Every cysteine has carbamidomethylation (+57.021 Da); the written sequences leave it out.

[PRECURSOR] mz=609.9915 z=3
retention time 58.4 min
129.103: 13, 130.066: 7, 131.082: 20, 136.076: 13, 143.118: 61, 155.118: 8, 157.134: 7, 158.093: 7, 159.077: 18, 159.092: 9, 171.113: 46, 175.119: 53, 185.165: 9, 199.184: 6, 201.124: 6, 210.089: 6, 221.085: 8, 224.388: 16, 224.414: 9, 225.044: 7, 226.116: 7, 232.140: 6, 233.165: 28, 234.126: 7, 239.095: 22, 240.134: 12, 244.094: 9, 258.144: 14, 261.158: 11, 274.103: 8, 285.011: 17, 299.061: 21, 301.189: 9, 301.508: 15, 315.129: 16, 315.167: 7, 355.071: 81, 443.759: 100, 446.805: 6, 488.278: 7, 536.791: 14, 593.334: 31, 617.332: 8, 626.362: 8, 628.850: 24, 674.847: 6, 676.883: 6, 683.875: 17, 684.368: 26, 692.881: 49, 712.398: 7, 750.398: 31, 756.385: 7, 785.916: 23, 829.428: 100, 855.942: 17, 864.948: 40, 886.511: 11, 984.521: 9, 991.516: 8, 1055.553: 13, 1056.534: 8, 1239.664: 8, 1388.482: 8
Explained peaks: 131.08 (internal AS-CO), 143.12 (a2), 158.09 (y1-NH3), 159.08 (internal AS), 171.11 (b2), 175.12 (y1), 240.13 (b3-H2O), 244.09 (internal DQ), 258.14 (b3), 274.10 (internal SAD), 315.13 (internal ADQ), 443.76 (y7^2+), 488.28 (y4), 536.79 (y9^2+), 593.33 (y10^2+), 617.33 (y5), 628.85 (y11^2+), 683.88 (y12-H2O^2+), 684.37 (y12-NH3^2+), 692.88 (y12^2+), 750.40 (y13^2+), 756.39 (b8), 785.92 (y14^2+), 829.43 (y15^2+), 855.94 (y16-H2O^2+), 864.95 (y16^2+), 886.51 (y7), 984.52 (y8-NH3), 1239.66 (y11-NH3)
Putative IDs: {"VASADQAIADLRELAER": "high"}
Elemental formula: C76H130N24O28; Error: +2.2 ppm; Backbone bonds with an ion: 12 of 16; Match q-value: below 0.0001; Observed mass: 1826.953 Da

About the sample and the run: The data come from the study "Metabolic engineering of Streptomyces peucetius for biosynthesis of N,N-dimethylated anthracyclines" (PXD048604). The sample analysed here came from Streptomyces peucetius subsp. caesius. Digestion was done with trypsin. Instrument used: Q Exactive HF. Fragmentation used: HCD.